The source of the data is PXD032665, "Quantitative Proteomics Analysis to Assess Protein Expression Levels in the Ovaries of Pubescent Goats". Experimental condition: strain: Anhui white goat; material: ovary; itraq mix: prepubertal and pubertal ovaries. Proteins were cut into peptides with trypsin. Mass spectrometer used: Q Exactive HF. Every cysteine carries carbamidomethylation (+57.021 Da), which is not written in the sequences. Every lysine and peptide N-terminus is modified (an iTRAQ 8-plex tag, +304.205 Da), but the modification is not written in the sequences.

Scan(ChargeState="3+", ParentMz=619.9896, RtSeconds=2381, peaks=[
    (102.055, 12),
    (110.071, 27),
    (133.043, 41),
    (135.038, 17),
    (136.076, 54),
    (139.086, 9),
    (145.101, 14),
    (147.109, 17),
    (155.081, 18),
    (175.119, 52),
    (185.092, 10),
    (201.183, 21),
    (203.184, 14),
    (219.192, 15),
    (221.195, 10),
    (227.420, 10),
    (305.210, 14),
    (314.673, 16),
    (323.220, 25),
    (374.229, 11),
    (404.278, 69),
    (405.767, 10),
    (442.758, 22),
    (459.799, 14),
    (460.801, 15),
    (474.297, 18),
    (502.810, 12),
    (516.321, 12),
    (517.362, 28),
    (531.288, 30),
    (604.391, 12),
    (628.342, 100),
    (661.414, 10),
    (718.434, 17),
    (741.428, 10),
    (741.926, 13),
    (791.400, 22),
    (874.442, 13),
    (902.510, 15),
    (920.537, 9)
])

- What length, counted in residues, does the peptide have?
  15 residues in total.

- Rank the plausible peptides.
  VLSGGTTM[Oxidation]YPGIADR
How sure: 0.99

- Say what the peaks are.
  136.076: imm Y, 155.081: internal PG, 175.119: y1+, 305.210: whole tag, 314.673: y6++, 404.278: b1+, 517.362: b2+, 531.288: y5+, 604.391: b3+, 628.342: y6+, 661.414: b4+, 718.434: b5+, 791.400: y7+, 874.442: y8-CH4SO+, 902.510: b7-H2O+, 920.537: b7+

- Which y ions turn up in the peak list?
  y1, y5, y6 and y7.

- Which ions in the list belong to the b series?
  b1, b2, b3, b4, b5 and b7.

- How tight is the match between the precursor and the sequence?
  The theoretical m/z is 619.9942, which gives an error of -7.5 ppm.